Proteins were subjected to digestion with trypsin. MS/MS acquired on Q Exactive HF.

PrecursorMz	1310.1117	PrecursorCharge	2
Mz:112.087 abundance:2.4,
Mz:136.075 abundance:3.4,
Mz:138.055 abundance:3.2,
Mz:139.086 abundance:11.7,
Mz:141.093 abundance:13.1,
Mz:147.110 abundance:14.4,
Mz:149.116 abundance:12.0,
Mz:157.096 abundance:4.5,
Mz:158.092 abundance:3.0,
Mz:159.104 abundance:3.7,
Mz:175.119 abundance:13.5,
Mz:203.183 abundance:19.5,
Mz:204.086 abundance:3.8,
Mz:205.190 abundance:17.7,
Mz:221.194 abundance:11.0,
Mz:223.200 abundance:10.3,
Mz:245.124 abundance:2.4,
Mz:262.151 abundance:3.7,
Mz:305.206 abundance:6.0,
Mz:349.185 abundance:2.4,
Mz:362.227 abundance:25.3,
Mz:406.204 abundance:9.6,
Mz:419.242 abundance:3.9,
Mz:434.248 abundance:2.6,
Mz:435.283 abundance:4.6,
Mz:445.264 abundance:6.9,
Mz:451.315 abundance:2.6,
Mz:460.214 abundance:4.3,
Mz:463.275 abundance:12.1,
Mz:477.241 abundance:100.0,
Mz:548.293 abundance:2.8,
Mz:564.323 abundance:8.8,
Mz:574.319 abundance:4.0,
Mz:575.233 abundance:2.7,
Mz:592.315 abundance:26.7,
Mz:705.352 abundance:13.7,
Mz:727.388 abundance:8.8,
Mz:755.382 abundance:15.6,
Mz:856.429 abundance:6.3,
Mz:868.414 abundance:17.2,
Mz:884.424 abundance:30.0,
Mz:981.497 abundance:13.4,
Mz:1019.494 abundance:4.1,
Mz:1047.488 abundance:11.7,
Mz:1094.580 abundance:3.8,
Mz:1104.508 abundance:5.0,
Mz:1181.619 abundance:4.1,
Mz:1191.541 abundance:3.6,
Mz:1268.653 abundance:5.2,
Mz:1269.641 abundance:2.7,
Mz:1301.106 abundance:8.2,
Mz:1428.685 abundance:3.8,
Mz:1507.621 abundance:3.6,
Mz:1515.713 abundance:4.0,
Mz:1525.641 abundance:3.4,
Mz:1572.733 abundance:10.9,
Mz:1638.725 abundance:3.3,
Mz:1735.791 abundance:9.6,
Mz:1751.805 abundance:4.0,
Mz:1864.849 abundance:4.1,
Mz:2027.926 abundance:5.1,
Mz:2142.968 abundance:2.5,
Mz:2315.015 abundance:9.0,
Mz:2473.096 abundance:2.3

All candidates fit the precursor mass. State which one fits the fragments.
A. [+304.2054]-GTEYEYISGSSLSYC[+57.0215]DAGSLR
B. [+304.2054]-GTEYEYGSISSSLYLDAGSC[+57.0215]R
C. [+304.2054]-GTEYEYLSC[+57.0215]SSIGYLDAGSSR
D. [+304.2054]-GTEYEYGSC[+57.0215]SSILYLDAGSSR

Option D: [+304.2054]-GTEYEYGSC[+57.0215]SSILYLDAGSSR. Count the b and y ions that match: 12 for A, 16 for B, 19 for C and 29 for D.

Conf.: confident
Peak annotations: 477.241 [y5] | 884.424 [b5] | 592.315 [b3] | 362.227 [b1] | 868.414 [y8] | 755.382 [b4] | 705.352 [y7] | 175.119 [y1] | 981.497 [y9] | 463.275 [b2] | 1047.488 [b6] | 1572.733 [y15] | 406.204 [y4] | 1735.791 [y16] | 564.323 [a3] | 727.388 [a4] | 1301.106 [prec-H2O^2+] | 445.264 [b2-H2O] | 856.429 [a5] | 1268.653 [y12] | 2027.926 [b15] | 1104.508 [b7] | 435.283 [a2] | 460.214 [y5-NH3] | 1864.849 [y17] | 1019.494 [a6] | 1181.619 [y11] | 1515.713 [y14] | 1751.805 [b13] | 574.319 [b3-H2O] | 1428.685 [y13] | 1094.580 [y10] | 262.151 [y2] | 1507.621 [b11-H2O] | 1191.541 [b8] | 136.075 [imm. Y] | 1525.641 [b11] | 1638.725 [b12] | 158.092 [y1-NH3] | 575.233 [y6-NH3] | 2142.968 [b16] | 245.124 [y2-NH3] | 349.185 [y3] | 112.087 [imm. R-NH3]